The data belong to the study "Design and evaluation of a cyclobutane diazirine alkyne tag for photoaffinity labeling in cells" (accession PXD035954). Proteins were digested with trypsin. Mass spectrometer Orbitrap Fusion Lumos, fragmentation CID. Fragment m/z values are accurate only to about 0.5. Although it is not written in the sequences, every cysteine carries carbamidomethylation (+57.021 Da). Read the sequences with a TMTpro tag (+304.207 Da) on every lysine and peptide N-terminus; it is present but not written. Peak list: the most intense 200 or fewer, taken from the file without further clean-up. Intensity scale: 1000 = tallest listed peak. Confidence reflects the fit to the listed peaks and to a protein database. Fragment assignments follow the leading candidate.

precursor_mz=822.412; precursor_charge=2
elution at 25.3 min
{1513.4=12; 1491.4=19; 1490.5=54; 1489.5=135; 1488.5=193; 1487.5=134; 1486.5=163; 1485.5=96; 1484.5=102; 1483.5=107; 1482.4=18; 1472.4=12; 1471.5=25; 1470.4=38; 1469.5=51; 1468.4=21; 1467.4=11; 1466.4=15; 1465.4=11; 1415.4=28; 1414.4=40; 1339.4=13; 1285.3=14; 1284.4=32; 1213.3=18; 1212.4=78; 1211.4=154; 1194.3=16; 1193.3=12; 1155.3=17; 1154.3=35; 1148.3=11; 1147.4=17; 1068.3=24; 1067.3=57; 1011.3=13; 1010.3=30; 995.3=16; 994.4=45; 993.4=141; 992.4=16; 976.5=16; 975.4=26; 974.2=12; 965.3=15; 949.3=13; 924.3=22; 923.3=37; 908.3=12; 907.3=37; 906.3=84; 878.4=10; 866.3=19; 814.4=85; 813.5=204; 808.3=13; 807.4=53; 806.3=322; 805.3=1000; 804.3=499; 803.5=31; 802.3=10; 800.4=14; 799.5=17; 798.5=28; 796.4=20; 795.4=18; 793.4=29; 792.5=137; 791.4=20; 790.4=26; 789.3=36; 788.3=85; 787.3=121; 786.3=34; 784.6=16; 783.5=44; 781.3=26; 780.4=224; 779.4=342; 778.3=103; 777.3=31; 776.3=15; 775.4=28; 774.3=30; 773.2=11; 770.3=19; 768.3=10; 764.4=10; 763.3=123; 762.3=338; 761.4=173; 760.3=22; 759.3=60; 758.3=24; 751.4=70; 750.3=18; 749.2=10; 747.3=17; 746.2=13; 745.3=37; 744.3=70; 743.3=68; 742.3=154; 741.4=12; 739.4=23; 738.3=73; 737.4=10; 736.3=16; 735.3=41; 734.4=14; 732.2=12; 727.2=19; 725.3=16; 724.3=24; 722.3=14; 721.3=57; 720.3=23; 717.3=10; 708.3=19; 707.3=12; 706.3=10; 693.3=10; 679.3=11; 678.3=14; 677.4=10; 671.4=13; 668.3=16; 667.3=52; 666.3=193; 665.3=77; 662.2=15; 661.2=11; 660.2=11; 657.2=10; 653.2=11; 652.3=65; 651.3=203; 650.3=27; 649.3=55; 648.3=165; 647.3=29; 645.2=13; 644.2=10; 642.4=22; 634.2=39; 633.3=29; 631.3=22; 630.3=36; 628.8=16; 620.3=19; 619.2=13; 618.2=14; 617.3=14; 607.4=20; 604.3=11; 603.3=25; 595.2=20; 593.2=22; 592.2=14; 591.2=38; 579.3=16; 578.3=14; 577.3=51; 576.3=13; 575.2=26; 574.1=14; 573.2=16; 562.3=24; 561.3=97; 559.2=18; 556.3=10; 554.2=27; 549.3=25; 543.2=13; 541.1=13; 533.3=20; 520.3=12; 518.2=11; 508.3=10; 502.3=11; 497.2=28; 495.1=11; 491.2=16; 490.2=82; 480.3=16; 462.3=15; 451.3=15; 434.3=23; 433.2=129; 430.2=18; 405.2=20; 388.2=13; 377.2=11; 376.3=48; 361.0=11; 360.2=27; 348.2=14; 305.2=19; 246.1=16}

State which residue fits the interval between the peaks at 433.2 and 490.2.
The two peaks differ by 57.0; this matches glycine (G), residue mass 57.0.

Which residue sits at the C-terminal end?
Arginine (R)

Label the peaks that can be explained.
360.2: y3 | 497.2: y4 | 554.2: y5 | 651.3: y6 | 738.3: y7 | 923.3: y9 | 1067.3: y11 | 1211.4: y13 | 433.2: b1 | 490.2: b2 | 577.3: b3 | 778.3: b6 | 993.4: b8 | 633.3: y6-H2O | 720.3: y7-H2O | 761.4: b6-NH3 | 975.4: b8-H2O | 549.3: a3 | 906.3: b7 or y9-NH3 | 813.5: precursor-H2O²⁺ | 434.3: b1 M+1 | 491.2: b2 M+1 | 578.3: b3 M+1 | 652.3: y6 M+1 | 739.4: y7 M+1 | 924.3: y9 M+1 | 976.5: b8-H2O M+1 | 994.4: b8 M+1 | 1068.3: y11 M+1 | 1212.4: y13 M+1

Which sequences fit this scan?
QGSGSGQSPGHGQR - very high

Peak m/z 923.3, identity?
The signal at m/z 923.3 is annotated y9: the last 9 residues (GQSPGHGQR), charge 1+.

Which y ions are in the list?
y3, y4, y5, y6, y7, y9, y11 and y13.

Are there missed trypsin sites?
There are none.

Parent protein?
Hornerin (HRNR, Q86YZ3), residues 1118 to 1131.